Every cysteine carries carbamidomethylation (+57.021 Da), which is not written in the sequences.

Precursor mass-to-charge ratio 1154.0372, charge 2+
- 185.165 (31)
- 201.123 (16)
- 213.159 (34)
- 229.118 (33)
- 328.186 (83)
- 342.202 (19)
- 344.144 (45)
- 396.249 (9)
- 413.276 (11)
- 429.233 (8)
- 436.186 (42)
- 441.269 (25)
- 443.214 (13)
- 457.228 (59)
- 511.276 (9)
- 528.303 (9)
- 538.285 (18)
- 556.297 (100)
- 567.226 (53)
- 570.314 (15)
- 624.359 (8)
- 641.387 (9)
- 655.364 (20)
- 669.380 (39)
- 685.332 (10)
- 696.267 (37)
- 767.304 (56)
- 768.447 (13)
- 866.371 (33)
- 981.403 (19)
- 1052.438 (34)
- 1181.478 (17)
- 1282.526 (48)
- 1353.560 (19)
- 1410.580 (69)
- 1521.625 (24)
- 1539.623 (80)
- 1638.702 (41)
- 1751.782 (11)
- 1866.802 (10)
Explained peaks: 436.19 (y3); 567.23 (y4); 696.27 (y5); 767.30 (y6); 866.37 (y7); 981.40 (y8); 1052.44 (y9); 1181.48 (y10); 1282.53 (y11); 1353.56 (y12); 1410.58 (y13); 1539.62 (y14); 1638.70 (y15); 1751.78 (y16); 1866.80 (y17); 213.16 (b2); 328.19 (b3); 441.27 (b4); 556.30 (b5); 669.38 (b6); 768.45 (b7); 1521.63 (y14-H2O); 538.29 (b5-H2O); 185.17 (a2); 413.28 (a4); 528.30 (a5); 641.39 (a6); 201.12 (int(ID-CO)); 229.12 (int(ID)); 342.20 (int(IDL)); 344.14 (int(DLD)); 457.23 (int(IDLD))
Interpretation: VIDLDLVEGATEADVAEMCEK - 99%
Modified residues: only the fixed ones
Elemental formula: C96H159N23O38S2
Monoisotopic mass: 2306.0658 Da
Explained intensity: 93%
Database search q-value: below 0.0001
Source protein: Phosphoribosylformylglycinamidine synthase subunit PurS (purS, Q5LS80)
Location: 41-61
Order not shown by the fragments: V1-I2, C19-K21

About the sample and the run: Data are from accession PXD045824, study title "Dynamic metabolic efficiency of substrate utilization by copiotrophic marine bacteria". Species listed for the study: Alteromonas macleodii and Ruegeria pomeroyi DSS-3. Conditions of this sample: strain: DSS-3; material: cells; medium: acetate. Digested with trypsin. Spectra were acquired on Orbitrap Fusion.